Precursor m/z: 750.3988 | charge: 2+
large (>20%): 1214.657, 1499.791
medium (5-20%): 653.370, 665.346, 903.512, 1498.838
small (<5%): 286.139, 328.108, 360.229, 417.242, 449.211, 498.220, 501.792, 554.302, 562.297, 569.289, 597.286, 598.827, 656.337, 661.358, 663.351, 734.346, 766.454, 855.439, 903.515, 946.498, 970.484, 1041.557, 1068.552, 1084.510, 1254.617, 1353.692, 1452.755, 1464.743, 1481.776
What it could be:
- GLDPDVHIVHGNVK (prob. 0.99)
Elemental formula: C66H106N20O20 | Error: -4.1 ppm | Backbone bonds with an ion: 11 of 13 | Stretches of unproven order: G1-L2, P4-D5
Fragment annotation:
mz,ion
360.229,y3
417.242,y4
554.302,y5
653.370,y6
766.454,y7
903.515,y8
501.792,y9^2+
1214.657,y11
665.346,y12^2+
286.139,b3
498.220,b5
597.286,b6
734.346,b7
946.498,b9
1254.617,b12
1353.692,b13
598.827,y11-H2O^2+
656.337,y12-H2O^2+
569.289,a6
1499.791,prec
449.211,int(PDVH)
562.297,int(PDVHI)

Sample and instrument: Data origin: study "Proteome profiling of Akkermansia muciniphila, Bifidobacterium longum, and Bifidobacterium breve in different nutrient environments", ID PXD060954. The biological material was derived from Akkermansia muciniphila ATCC BAA-835. Cleaved with trypsin. What were the spectra measured on? timsTOF Pro.